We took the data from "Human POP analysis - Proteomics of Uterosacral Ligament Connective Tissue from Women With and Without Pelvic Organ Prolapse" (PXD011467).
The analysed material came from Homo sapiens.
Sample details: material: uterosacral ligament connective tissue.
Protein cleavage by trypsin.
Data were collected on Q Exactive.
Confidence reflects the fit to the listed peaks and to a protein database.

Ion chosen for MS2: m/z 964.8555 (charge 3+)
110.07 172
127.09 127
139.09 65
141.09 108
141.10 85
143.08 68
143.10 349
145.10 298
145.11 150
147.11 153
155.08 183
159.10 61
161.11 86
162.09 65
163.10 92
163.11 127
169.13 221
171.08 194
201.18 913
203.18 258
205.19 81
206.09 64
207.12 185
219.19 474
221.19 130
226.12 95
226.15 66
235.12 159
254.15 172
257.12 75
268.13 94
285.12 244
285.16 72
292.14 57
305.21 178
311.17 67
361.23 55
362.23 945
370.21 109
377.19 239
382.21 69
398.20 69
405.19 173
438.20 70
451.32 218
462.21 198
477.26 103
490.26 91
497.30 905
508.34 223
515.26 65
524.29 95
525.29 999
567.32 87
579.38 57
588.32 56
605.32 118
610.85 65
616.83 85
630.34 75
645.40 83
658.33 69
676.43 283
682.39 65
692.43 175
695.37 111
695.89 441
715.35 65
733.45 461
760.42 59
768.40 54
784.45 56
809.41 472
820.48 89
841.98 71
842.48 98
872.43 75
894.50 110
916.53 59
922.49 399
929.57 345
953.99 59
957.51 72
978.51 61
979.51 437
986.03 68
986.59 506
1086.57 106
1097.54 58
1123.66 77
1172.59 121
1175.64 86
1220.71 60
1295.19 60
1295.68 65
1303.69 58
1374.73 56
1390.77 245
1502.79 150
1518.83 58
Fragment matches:
  451.32 y1+
  508.34 y2+
  579.38 y3+
  676.43 y4+
  733.45 y5+
  929.57 y7+
  986.59 y8+
  1123.66 y9+
  1220.71 y10+
  610.85 y10++
  1390.77 y12+
  695.89 y12++
  1518.83 y14+
  957.51 y19++
  986.03 y20++
  362.23 b1+
  525.29 b2+
  695.37 b4+
  809.41 b5+
  922.49 b6+
  979.51 b7+
  1175.64 b9+
  1303.69 b11+
  1374.73 b12+
  1502.79 b14+
  953.99 b18++
  497.30 a2+
  894.50 a6+
  127.09 GP-CO internal
  143.08 AA internal
  155.08 GP internal
  171.08 P[Oxidation]G internal
  207.12 PH-CO internal
  226.12 GPA internal
  235.12 PH internal
  254.15 GPV internal
  257.12 GAAG internal
  268.13 P[Oxidation]GP internal
  285.12 P[Oxidation]GN internal
  285.16 GNI internal
  292.14 GPH internal
  311.17 GPVG internal
  382.21 NIGP internal
  398.20 P[Oxidation]GNI internal
  405.19 P[Oxidation]GPH internal
  462.21 P[Oxidation]GPHG internal
  110.07 H immonium
Likeliest peptide: [iTRAQ8plex]-GYP[Oxidation]GNIGPVGAAGAP[Oxidation]GPHGPVGPAGK[iTRAQ8plex]
Confidence in the match: 0.75
Observed mass: 2891.545 Da